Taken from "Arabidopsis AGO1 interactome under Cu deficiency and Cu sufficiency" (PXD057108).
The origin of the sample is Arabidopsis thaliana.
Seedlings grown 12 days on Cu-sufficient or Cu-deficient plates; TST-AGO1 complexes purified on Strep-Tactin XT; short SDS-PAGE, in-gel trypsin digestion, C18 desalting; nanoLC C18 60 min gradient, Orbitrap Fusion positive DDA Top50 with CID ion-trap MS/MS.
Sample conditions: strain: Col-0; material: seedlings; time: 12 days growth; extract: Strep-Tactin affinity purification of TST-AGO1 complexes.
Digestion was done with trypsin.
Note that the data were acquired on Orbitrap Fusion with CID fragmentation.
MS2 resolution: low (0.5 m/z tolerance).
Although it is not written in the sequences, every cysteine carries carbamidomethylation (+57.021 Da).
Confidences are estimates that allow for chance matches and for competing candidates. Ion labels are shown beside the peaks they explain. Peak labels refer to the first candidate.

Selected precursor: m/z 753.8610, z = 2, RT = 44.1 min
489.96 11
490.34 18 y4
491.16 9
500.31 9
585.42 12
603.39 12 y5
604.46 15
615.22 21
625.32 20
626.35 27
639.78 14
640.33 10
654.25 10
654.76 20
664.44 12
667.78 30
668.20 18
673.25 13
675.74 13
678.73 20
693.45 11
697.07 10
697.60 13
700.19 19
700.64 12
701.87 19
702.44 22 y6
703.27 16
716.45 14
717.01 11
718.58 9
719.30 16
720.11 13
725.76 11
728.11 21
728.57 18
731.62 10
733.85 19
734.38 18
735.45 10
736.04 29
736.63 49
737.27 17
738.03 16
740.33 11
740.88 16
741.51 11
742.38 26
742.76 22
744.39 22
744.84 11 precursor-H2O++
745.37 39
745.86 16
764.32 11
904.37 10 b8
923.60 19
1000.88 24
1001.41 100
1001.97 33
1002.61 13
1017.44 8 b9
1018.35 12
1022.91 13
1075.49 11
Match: TVEMSEQVLGEER
Probability: 90%
Competing matches: none
Modified residues: none; Formula: C61H103N17O25S; Calculated mass: 1505.7032 Da; Mass error: +2.8 ppm; Share of listed intensity explained: 7%; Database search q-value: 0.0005; Observed mass: 1505.707 Da; Order taken from the database: T1-Q7, G10-R13